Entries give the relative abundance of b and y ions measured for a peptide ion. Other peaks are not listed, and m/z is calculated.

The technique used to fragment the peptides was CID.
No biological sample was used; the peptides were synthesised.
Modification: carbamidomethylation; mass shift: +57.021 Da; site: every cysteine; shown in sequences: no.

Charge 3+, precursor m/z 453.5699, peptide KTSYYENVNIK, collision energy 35
<pre>
[130.602,2] (y2 2+)
[147.113,6] (y1)
[187.624,4] (y3 2+)
[230.150,5] (b2)
[237.158,3] (y4 2+)
[240.626,1] (b4 2+)
[260.197,11] (y2)
[294.179,14] (y5 2+)
[317.182,5] (b3)
[322.158,31] (b5 2+)
[358.701,13] (y6 2+)
[374.240,44] (y3)
[386.679,96] (b6 2+)
[440.232,20] (y7 2+)
[443.701,47] (b7 2+)
[473.308,31] (y4)
[480.245,96] (b4)
[493.235,24] (b8 2+)
[521.764,6] (y8 2+)
[550.256,10] (b9 2+)
[565.280,4] (y9 2+)
[587.351,100] (y5)
[606.798,23] (b10 2+)
[615.804,6] (y10 2+)
[643.309,47] (b5)
[716.394,33] (y6)
[772.351,13] (b6)
[879.457,1] (y7)
[886.394,5] (b7)
</pre>

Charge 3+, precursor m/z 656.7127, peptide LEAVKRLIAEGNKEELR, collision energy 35
<pre>
[243.134,21] (b2)
[271.171,3] (b5 2+)
[288.203,62] (y2)
[314.171,11] (b3)
[337.695,3] (y5 2+)
[394.717,3] (y6 2+)
[405.763,5] (b7 2+)
[413.239,3] (b4)
[417.246,15] (y3)
[423.227,21] (y7 2+)
[462.305,5] (b8 2+)
[487.749,3] (y8 2+)
[497.824,5] (b9 2+)
[523.267,11] (y9 2+)
[546.288,34] (y4)
[562.345,11] (b10 2+)
[579.809,3] (y10 2+)
[590.856,10] (b11 2+)
[636.351,10] (y11 2+)
[647.878,5] (b12 2+)
[674.383,13] (y5)
[697.436,5] (b6)
[711.925,20] (b13 2+)
[714.402,13] (y12 2+)
[776.446,18] (b14 2+)
[778.449,34] (y13 2+)
[788.426,10] (y6)
[810.520,10] (b7)
[827.984,30] (y14 2+)
[840.968,90] (b15 2+)
[845.448,31] (y7)
[863.502,100] (y15 2+)
[897.510,20] (b16 2+)
[923.604,13] (b8)
[928.023,16] (y16 2+)
[974.490,13] (y8)
[994.641,8] (b9)
[1045.527,21] (y9)
[1123.683,18] (b10)
[1180.705,3] (b11)
[1294.748,2] (b12)
</pre>

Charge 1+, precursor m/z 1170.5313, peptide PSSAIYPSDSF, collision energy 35
<pre>
[343.161,2] (b4)
[455.177,1] (y4)
[456.245,5] (b5)
[552.230,79] (y5)
[619.309,72] (b6)
[715.293,100] (y6)
[716.361,9] (b7)
[803.393,5] (b8)
[828.377,7] (y7)
[899.415,3] (y8)
[918.420,40] (b9)
[986.447,8] (y9)
[1005.452,32] (b10)
[1073.479,3] (y10)
</pre>

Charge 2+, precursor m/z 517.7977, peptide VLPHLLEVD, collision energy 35
<pre>
[213.160,21] (b2)
[233.113,15] (y2)
[310.213,2] (b3)
[362.156,9] (y3)
[363.195,2] (y6 2+)
[401.745,12] (b7 2+)
[411.721,15] (y7 2+)
[447.271,8] (b4)
[451.279,100] (b8 2+)
[468.263,12] (y8 2+)
[475.240,5] (y4)
[560.355,5] (b5)
[588.324,2] (y5)
[673.440,25] (b6)
[725.383,6] (y6)
[802.482,66] (b7)
[822.436,95] (y7)
[901.551,28] (b8)
[935.520,2] (y8)
</pre>

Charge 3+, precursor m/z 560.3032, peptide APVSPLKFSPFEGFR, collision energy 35
<pre>
[169.097,4] (b2)
[268.166,7] (b3)
[355.198,10] (b4)
[376.690,26] (y6 2+)
[379.209,7] (y3)
[420.753,7] (b8 2+)
[464.269,8] (b9 2+)
[508.251,10] (y4)
[512.795,3] (b10 2+)
[565.334,2] (b6)
[586.329,3] (b11 2+)
[614.330,2] (y10 2+)
[650.850,6] (b12 2+)
[655.320,7] (y5)
[662.856,68] (y11 2+)
[693.429,2] (b7)
[706.372,100] (y12 2+)
[752.373,29] (y6)
[752.895,12] (b14 2+)
[755.906,88] (y13 2+)
[804.433,6] (y14 2+)
[839.405,4] (y7)
[840.498,3] (b8)
[927.530,12] (b9)
[986.473,3] (y8)
</pre>

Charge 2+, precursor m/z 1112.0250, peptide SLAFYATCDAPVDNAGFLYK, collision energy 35
<pre>
[419.229,2] (b4)
[423.260,8] (y3)
[570.329,4] (y4)
[582.292,4] (b5)
[627.350,13] (y5)
[653.329,5] (b6)
[698.387,8] (y6)
[754.377,4] (b7)
[785.864,1] (y14 2+)
[812.430,16] (y7)
[821.383,2] (y15 2+)
[902.914,5] (y16 2+)
[914.408,5] (b8)
[927.457,26] (y8)
[976.448,10] (y17 2+)
[1011.967,10] (y18 2+)
[1026.526,3] (y9)
[1029.435,17] (b9)
[1100.472,13] (b10)
[1123.578,100] (y10)
[1194.615,37] (y11)
[1296.593,8] (b12)
[1309.642,29] (y12)
[1411.620,3] (b13)
[1469.673,26] (y13)
[1525.663,3] (b14)
[1570.721,29] (y14)
[1596.700,5] (b15)
[1641.758,19] (y15)
[1653.721,2] (b16)
[1800.790,6] (b17)
[1804.821,6] (y16)
[1913.874,6] (b18)
</pre>

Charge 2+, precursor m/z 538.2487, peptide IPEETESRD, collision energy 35
<pre>
[211.144,2] (b2)
[340.187,1] (b3)
[377.178,6] (y3)
[469.229,1] (b4)
[471.730,6] (b8 2+)
[481.707,100] (y8 2+)
[506.221,4] (y4)
[607.268,5] (y5)
[699.320,2] (b6)
[736.311,7] (y6)
[865.353,11] (y7)
[962.406,7] (y8)
</pre>

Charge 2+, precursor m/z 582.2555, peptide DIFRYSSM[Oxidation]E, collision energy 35
<pre>
[229.118,23] (b2)
[295.096,26] (y2)
[348.179,1] (b5 2+)
[376.187,6] (b3)
[382.128,50] (y3)
[391.695,1] (b6 2+)
[394.666,2] (y6 2+)
[435.211,5] (b7 2+)
[468.200,33] (y7 2+)
[469.160,25] (y4)
[508.729,42] (b8 2+)
[524.742,11] (y8 2+)
[532.288,52] (b4)
[632.223,36] (y5)
[695.351,46] (b5)
[782.383,99] (b6)
[788.324,30] (y6)
[869.415,50] (b7)
[935.393,100] (y7)
[1016.451,63] (b8)
</pre>

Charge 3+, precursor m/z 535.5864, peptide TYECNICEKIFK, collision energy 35
<pre>
[265.118,8] (b2)
[294.181,2] (y2)
[394.161,1] (b3)
[412.720,3] (y6 2+)
[526.284,5] (y8 2+)
[606.299,8] (y9 2+)
[670.820,100] (y10 2+)
[752.352,10] (y11 2+)
</pre>

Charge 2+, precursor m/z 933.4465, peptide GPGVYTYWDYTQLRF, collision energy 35
<pre>
[563.330,5] (y4)
[664.378,5] (y5)
[738.346,3] (b7)
[778.364,3] (y11 2+)
[827.441,11] (y6)
[827.899,5] (y12 2+)
[850.907,30] (b14 2+)
[904.936,100] (y14 2+)
[924.425,11] (b8)
[942.468,8] (y7)
[1039.452,5] (b9)
[1128.547,19] (y8)
[1291.611,11] (y9)
[1392.658,14] (y10)
[1555.722,14] (y11)
</pre>

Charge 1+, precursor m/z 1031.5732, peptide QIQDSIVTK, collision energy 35
<pre>
[347.229,18] (y3)
[370.208,4] (b3)
[460.313,16] (y4)
[485.235,12] (b4)
[547.345,100] (y5)
[572.267,17] (b5)
[662.372,32] (y6)
[685.352,21] (b6)
[784.420,37] (b7)
[790.430,30] (y7)
[885.468,34] (b8)
[903.515,9] (y8)
</pre>

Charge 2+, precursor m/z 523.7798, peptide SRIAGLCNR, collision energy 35
<pre>
[175.119,23] (y1)
[244.140,32] (b2)
[289.162,8] (y2)
[299.687,2] (b6 2+)
[357.224,8] (b3)
[379.703,5] (b7 2+)
[402.213,5] (y7 2+)
[428.262,22] (b4)
[436.724,3] (b8 2+)
[449.193,23] (y3)
[480.264,13] (y8 2+)
[485.283,17] (b5)
[562.277,13] (y4)
[598.367,50] (b6)
[619.298,72] (y5)
[690.335,92] (y6)
[758.398,28] (b7)
[803.419,100] (y7)
[872.441,37] (b8)
</pre>

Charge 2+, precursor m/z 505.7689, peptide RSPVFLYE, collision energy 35
<pre>
[148.060,6] (y1)
[244.140,2] (b2)
[294.169,1] (b5 2+)
[311.124,60] (y2)
[341.193,7] (b3)
[350.711,12] (b6 2+)
[424.208,14] (y3)
[432.242,91] (b7 2+)
[440.262,14] (b4)
[571.276,12] (y4)
[587.330,18] (b5)
[700.414,100] (b6)
[767.397,3] (y6)
[863.477,65] (b7)
</pre>

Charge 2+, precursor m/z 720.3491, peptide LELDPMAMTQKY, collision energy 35
<pre>
[243.134,29] (b2)
[310.176,11] (y2)
[356.218,8] (b3)
[438.235,3] (y3)
[471.245,37] (b4)
[485.230,16] (y8 2+)
[539.282,26] (y4)
[542.744,1] (y9 2+)
[568.298,2] (b5)
[599.286,17] (y10 2+)
[629.812,4] (b11 2+)
[663.807,2] (y11 2+)
[670.323,18] (y5)
[699.338,12] (b6)
[741.360,14] (y6)
[770.375,21] (b7)
[872.400,3] (y7)
[901.416,29] (b8)
[969.453,100] (y8)
[1002.463,7] (b9)
[1084.480,31] (y9)
[1130.522,16] (b10)
[1197.564,37] (y10)
[1258.617,1] (b11)
[1326.607,1] (y11)
</pre>